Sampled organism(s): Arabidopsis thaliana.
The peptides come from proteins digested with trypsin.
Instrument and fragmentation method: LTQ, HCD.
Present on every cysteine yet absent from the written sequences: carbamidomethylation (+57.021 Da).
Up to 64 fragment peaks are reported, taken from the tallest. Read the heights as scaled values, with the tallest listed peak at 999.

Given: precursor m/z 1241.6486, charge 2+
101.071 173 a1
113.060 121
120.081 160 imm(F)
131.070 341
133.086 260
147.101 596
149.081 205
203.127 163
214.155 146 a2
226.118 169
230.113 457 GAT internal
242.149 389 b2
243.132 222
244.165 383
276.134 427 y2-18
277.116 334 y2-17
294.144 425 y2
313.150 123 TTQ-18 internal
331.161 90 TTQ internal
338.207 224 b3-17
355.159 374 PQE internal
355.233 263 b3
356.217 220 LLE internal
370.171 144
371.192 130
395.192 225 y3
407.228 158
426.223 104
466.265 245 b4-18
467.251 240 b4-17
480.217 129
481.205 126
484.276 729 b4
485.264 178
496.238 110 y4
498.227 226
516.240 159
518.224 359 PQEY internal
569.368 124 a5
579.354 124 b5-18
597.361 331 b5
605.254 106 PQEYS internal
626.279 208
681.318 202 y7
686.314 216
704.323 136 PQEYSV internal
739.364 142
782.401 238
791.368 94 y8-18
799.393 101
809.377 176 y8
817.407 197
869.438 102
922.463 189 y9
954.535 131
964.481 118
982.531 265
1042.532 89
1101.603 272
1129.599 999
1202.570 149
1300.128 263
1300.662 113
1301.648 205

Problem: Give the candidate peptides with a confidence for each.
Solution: QLLEIPQEYSVLFLQGGATTQF
How sure: 0.99